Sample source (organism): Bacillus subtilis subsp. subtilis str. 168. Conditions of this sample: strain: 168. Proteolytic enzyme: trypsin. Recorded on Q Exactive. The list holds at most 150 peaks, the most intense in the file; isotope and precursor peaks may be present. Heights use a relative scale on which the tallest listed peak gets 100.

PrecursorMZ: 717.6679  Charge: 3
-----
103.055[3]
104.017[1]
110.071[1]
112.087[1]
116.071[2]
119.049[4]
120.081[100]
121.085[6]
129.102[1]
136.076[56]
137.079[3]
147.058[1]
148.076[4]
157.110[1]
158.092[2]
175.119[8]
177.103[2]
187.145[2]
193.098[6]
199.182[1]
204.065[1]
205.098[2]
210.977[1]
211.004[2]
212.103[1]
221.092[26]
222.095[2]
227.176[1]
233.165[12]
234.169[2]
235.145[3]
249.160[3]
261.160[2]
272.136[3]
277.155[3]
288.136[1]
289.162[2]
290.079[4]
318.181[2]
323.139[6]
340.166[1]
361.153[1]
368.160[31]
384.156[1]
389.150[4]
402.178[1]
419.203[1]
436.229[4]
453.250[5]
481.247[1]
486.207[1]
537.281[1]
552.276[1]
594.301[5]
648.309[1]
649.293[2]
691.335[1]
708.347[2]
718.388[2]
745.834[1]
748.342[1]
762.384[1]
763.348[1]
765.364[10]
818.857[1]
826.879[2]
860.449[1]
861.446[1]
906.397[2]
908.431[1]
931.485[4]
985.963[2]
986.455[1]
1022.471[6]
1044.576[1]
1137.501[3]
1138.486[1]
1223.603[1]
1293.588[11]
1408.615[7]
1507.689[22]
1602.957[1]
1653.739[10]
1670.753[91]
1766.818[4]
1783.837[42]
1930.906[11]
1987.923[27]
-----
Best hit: YGFIYVDRDNE(me)GNGTFNR (90%)
Chemical formula: C95H135N27O31
Precursor mass error: +0.1 ppm
Share of listed intensity explained: 89%
Bonds covered: 17 of 17
From protein: Aryl-phospho-beta-D-glucosidase BglH (bglH, P40740)
Residues: 432-449
Measured neutral mass: 2149.982 Da
Residues whose order the peaks leave open: none
Explained peaks:
m/z 112.087: R-NH3 immonium
m/z 120.081: F immonium
m/z 121.085: F immonium+i
m/z 136.076: Y immonium
m/z 137.079: Y immonium+i
m/z 157.110: y1-H2O
m/z 158.092: y1-NH3
m/z 175.119: y1
m/z 177.103: internal GF-CO
m/z 193.098: a2
m/z 205.098: internal GF
m/z 221.092: b2
m/z 222.095: b2+i
m/z 233.165: internal FI-CO
m/z 234.169: internal FI-CO+i
m/z 249.160: internal IY-CO
m/z 261.160: internal FI
m/z 272.136: y2-NH3
m/z 277.155: internal IY
m/z 289.162: y2
m/z 318.181: internal GFI
m/z 340.166: a3
m/z 368.160: b3
m/z 419.203: y3-NH3
m/z 436.229: y3
m/z 453.250: a4
m/z 481.247: b4
m/z 537.281: y4
m/z 594.301: y5
m/z 708.347: y6
m/z 745.834: y13-NH3^2
m/z 748.342: y7-NH3
m/z 765.364: y7
m/z 826.879: y14-H2O^2
m/z 908.431: y8
m/z 985.963: y17-NH3^2
m/z 1022.471: y9
m/z 1137.501: y10
m/z 1293.588: y11
m/z 1408.615: y12
m/z 1507.689: y13
m/z 1653.739: y14-NH3
m/z 1670.753: y14
m/z 1766.818: y15-NH3
m/z 1783.837: y15
m/z 1930.906: y16
m/z 1987.923: y17